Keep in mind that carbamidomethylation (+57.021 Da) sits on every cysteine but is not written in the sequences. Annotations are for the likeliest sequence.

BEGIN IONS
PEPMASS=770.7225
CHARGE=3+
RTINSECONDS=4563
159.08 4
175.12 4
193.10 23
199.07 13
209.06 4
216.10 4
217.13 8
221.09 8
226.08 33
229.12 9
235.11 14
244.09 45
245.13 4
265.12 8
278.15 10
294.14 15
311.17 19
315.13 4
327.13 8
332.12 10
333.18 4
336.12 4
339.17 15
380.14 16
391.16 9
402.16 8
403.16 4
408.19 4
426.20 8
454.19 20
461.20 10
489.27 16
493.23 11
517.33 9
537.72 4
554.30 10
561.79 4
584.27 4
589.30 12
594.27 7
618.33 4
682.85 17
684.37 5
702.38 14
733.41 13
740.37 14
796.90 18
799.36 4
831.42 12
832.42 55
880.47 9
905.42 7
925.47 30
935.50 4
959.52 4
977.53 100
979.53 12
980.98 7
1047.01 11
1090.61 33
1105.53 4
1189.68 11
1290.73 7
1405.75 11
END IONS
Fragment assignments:
mz,ion
517.33,y4
733.41,y6
880.47,y7
977.53,y8
489.27,y8++
1090.61,y9
1189.68,y10
1290.73,y11
1405.75,y12
244.09,b2
959.52,y8-H2O
226.08,b2-H2O
339.17,b3-H2O
454.19,b4-H2O
216.10,a2
159.08,internal-SA
217.13,internal-PF-CO
229.12,internal-ID
235.11,internal-FS
245.13,internal-PF
315.13,internal-AQD
402.16,internal-SAQD
461.20,internal-PFSE
589.30,internal-PFSEK
702.38,internal-PFSEKL
Interpretation: ENIDFSAQDTVLPFSEKLEK, very likely, 90%
Formula: C103H160N24O36 | Error: +1.3 ppm | Source protein: Uncharacterized protein (DPMN_108189, A0A9D4QKP6) | Residues: 950-969 | Organism: Dreissena polymorpha | Observed mass: 2309.146 Da | Order taken from the database: E1-N2, I3-Q8, S15-E16, K17-K20

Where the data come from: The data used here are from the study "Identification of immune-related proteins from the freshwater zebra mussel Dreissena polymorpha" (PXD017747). Taxonomy: Dreissena polymorpha. Digestion was done with trypsin. Tandem mass spectra were obtained on Q Exactive HF.